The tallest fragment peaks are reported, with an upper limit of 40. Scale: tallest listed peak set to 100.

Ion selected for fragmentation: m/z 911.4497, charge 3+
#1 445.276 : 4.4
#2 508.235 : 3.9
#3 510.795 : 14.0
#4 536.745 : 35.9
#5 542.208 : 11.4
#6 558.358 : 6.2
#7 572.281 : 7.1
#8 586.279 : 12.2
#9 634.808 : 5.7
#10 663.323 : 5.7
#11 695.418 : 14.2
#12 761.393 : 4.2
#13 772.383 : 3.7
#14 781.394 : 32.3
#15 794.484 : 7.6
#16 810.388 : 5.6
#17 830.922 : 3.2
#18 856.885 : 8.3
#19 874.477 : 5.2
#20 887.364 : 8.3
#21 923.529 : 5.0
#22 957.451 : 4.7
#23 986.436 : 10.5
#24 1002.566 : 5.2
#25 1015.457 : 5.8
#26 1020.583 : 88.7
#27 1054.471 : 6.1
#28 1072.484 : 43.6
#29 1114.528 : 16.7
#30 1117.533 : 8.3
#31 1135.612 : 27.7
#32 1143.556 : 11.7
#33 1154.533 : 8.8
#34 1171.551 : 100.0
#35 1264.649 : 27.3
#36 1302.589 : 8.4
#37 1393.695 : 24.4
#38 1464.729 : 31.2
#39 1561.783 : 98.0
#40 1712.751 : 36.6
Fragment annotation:
445.276,y4+
510.795,y9++
536.745,b8++
542.208,internal-PAEED
558.358,y5+
586.279,b9++
634.808,b10++
663.323,b5+
695.418,y6+
772.383,y14-H2O++
781.394,y14++
794.484,y7+
810.388,b6+
830.922,y15++
856.885,b14++
923.529,y8+
957.451,b7+
1002.566,y9-H2O+
1020.583,y9+
1054.471,b8-H2O+
1072.484,b8+
1135.612,y10+
1143.556,a9+
1154.533,b9-NH3+
1171.551,b9+
1264.649,y11+
1393.695,y12+
1464.729,y13+
1561.783,y14+
1712.751,b14+
Top candidate: [+57.0215]-KPQDHFFDVPAEEDPEVHLGQLK
Estimated confidence: low
Next best: K[+57.0215]PQDHFFDVPAEEDPEVHLGQLK - very low; KPQDH[+57.0215]FFDVPAEEDPEVHLGQLK - very low
Precursor neutral mass: 2731.327 Da

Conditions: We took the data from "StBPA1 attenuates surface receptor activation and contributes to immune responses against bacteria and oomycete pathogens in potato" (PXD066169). Source organism: Solanum tuberosum. Conditions of this sample: material: recombinant protein (GST-StBPA) in vitro kinase reaction; treatment: MBP-StBAK1 kinase domain. The protease used was trypsin. For these measurements the instrument was Q Exactive.